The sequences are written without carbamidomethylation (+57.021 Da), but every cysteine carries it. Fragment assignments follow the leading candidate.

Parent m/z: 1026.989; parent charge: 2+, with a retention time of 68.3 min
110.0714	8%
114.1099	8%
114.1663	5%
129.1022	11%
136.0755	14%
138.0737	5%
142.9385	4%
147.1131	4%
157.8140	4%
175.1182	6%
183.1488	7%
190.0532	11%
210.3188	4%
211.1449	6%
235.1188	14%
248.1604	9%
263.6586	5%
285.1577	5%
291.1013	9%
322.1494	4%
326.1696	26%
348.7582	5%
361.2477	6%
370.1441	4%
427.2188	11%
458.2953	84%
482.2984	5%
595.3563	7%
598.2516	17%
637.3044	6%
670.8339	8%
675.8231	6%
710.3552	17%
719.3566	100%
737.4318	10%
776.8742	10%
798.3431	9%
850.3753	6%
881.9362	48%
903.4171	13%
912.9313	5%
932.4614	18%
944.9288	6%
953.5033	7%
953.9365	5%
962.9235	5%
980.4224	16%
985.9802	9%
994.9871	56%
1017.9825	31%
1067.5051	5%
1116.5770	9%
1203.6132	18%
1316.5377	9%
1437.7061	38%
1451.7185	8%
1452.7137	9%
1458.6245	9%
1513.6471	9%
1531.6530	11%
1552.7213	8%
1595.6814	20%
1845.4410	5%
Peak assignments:
- 147.1131: y1+ +K
- 248.1604: y2+ +T
- 361.2477: y3+ +L
- 458.2953: y4+ +P
- 595.3563: y5+ +H
- 737.4318: y7+ +AA
- 953.5033: y9+ +TD
- 1116.5770: y10+ +Y
- 1203.6132: y11+ +S
- 670.8339: y12++ +H
- 1437.7061: y13+ +P
- 719.3566: y13++
- 1552.7213: y14+ +D
- 776.8742: y14++
- 881.9362: y16++ +PI
- 932.4614: y17++ +T
- 190.0532: b1+ +[Acetyl]-M[Oxidation]
- 291.1013: b2+ +T
- 850.3753: b7+
- 1316.5377: b11+
- 1458.6245: b13+ +AA
- 1595.6814: b14+ +H
- 798.3431: b14++
- 903.4171: b16++ +PL
- 953.9365: b17++ +T
- 129.1022: y1-H2O+
- 710.3552: y13-H2O++
- 370.1441: b3-H2O+
- 598.2516: b5-H2O+
- 944.9288: b17-H2O++
- 994.9871: p-CH4SO++
- 1017.9825: p-H2O++
- 183.1488: int(PI-CO)
- 211.1449: int(PI)
- 235.1188: int(PH)
- 322.1494: int(PHS)
- 326.1696: int(PID)
- 427.2188: int(TPID)
- 110.0714: immonium H
- 136.0755: immonium Y
Ranking:
  [Acetyl]-M[Oxidation]TPIDPHSYTDAAHPLTK: 99%
Mods: acetylation on the N-terminus and oxidation on M1
Elemental formula: C90H137N23O30S
Explained intensity: 83%
Backbone bonds with an ion: 14 of 17
Observed mass: 2051.963 Da

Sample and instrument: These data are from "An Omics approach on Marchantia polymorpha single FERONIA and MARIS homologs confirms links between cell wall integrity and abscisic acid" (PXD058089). Source organism: Marchantia polymorpha. Sample conditions: run type: fraction series; material: thallus with rhizoids; pooled conditions: Tak-1, Tak-2, Mpfer-1, Mpmri-1; extract: strong cation exchange fractionation; fraction: SCX fraction 5. Proteolysis: trypsin. Instrument and fragmentation method: Q Exactive Plus, HCD.